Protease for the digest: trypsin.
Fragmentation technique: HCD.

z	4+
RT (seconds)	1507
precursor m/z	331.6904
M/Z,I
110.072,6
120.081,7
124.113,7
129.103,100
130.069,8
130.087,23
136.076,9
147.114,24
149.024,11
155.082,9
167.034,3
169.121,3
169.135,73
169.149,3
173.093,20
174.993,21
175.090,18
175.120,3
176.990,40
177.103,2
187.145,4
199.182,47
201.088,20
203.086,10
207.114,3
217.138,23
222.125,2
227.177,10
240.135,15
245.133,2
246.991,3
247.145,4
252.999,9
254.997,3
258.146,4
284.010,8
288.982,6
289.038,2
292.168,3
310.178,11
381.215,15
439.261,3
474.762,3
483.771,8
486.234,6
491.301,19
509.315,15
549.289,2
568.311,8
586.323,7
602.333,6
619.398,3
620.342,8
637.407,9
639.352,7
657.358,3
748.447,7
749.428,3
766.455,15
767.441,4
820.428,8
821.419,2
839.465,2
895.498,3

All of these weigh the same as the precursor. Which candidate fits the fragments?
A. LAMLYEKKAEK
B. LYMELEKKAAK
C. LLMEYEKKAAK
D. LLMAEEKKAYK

D = LLMAEEKKAYK. How many b and y ions match? 2 for A, 1 for B, 4 for C and 10 for D.

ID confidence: 0.99
Ion assignments: 129.103 = y1-H2O, 130.087 = y1-NH3, 136.076 = Imm-Y, 147.114 = y1, 199.182 = a2, 227.177 = b2, 292.168 = y2-H2O, 310.178 = y2, 381.215 = y3, 474.762 = y8-H2O(2+), 483.771 = y8(2+), 491.301 = y4-H2O, 509.315 = y4, 549.289 = y9(2+), 637.407 = y5, 748.447 = y6-H2O, 749.428 = y6-NH3, 766.455 = y6, 895.498 = y7